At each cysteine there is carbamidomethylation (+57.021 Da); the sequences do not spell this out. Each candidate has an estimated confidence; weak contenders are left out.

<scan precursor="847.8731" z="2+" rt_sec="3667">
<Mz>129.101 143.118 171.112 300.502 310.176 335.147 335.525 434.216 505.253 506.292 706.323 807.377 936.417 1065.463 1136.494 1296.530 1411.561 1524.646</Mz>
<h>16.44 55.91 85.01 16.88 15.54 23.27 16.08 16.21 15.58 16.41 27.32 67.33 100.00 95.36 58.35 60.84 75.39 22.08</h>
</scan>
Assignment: AVLDCAEETNSAVCR
Confidence: 0.99
Modifications: only the fixed ones
Error: -4.9 ppm
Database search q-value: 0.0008
Peptide ends: one end was not made by the enzyme
Labelled peaks:
- a2, 143.118
- b2, 171.112
- y2, 335.147
- y3, 434.216
- y4, 505.253
- y6, 706.323
- y7, 807.377
- y8, 936.417
- y9, 1065.463
- y10, 1136.494
- y11, 1296.530
- y12, 1411.561
- y13, 1524.646

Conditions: Proteolysis was carried out with trypsin. For these measurements the instrument was Q Exactive Plus.